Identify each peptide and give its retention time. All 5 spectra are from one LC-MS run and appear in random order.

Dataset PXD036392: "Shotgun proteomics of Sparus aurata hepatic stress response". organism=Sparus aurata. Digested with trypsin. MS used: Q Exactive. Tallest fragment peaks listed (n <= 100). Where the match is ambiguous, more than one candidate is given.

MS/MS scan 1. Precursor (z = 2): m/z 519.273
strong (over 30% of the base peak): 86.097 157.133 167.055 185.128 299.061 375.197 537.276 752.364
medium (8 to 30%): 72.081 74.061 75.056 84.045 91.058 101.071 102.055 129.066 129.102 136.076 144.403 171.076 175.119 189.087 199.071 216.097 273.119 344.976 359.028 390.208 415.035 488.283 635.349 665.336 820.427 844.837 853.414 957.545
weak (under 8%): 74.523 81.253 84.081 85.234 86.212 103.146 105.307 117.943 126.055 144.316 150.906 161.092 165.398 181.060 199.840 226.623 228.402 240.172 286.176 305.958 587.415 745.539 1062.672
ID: ALTSQFQSR, 99%
Marked peaks:
immonium L/I	86.097
a2	157.133
b2	185.128
y4	537.276
y6	752.364
y7	853.414
immonium Q-NH3	84.045
y1	175.119
immonium Q	101.071
y3	390.208
immonium T	74.061
y5	665.336
b3	286.176
Recorded at 32.1 min

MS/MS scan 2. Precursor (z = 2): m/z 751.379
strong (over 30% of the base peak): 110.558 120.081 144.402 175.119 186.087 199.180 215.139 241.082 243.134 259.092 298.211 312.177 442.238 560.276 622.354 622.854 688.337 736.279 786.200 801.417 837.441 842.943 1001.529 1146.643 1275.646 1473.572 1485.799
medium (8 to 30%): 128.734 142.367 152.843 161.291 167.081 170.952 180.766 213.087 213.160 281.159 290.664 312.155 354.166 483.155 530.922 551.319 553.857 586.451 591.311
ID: EELESLIQEQQR, 99%
Marked peaks:
y5	688.337
y8	1001.529
y4	560.276
b2	259.092
y6	801.417
y1	175.119
b2-H2O	241.082
b3-H2O	354.166
Recorded at 79.8 min

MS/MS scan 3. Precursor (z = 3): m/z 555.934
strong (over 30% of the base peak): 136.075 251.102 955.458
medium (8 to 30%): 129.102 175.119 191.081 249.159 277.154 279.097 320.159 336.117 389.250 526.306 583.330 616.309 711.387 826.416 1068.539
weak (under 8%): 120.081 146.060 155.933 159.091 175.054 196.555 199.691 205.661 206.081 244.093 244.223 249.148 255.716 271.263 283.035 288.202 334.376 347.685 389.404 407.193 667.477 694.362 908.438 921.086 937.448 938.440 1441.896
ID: DYGVYLEDQGHTLR, 99%
Marked peaks:
a2	251.102
immonium Y	136.075
y8	955.458
b3	336.117
internal YL-CO	249.159
y6	711.387
y7	826.416
b2	279.097
y5	583.330
y9	1068.539
y3	389.250
internal YGV	320.159
internal YL	277.154
y1	175.119
y4	526.306
y10^2	616.309
y8-H2O	937.448
y2	288.202
y6-NH3^2	347.685
internal DQ	244.093
Recorded at 72.4 min

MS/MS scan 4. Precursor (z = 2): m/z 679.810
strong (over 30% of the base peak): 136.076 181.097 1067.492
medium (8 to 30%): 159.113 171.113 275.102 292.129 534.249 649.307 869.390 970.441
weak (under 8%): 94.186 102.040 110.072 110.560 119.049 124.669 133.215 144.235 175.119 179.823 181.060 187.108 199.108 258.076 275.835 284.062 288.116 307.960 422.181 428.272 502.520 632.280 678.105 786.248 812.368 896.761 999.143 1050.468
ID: YQPTGYNLC[Carbamidomethyl]SR, 99%
Marked peaks:
immonium Y	136.076
y9	1067.492
internal PT-H2O	181.097
y7	869.390
y8	970.441
b2	292.129
y9^2	534.249
b2-NH3	275.102
internal PT-CO	171.113
y5	649.307
y9-NH3	1050.468
y6	812.368
internal PT	199.108
y1	175.119
y5-NH3	632.280
y3	422.181
Recorded at 45.7 min

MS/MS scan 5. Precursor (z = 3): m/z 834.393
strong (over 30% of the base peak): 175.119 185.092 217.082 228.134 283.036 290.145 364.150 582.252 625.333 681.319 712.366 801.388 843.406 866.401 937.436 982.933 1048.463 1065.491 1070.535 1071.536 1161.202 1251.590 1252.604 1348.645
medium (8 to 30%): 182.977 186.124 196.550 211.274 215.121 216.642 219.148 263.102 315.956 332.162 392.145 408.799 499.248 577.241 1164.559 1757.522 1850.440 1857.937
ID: SEFVEDFIWPSVQANAVYEDR, 99%
Marked peaks:
y9	1065.491
y12	1348.645
b2	217.082
y1	175.119
y8	937.436
y5	681.319
b3	364.150
y11 isotope	1252.604
y7	866.401
y4	582.252
y2	290.145
y11	1251.590
internal PS	185.092
internal VQ	228.134
y9-NH3	1048.463
y5-H2O^2	332.162
y10	1164.559
internal DF	263.102
internal EDF	392.145
Likely interfering peptide: TGKPDPGEVFRDPPFQFNTMNLMSPFSFK/4 at m/z 833.66, with b5 499.248, y5 625.333, y6 712.366, y7 843.406, y9 1070.535
Recorded at 144.0 min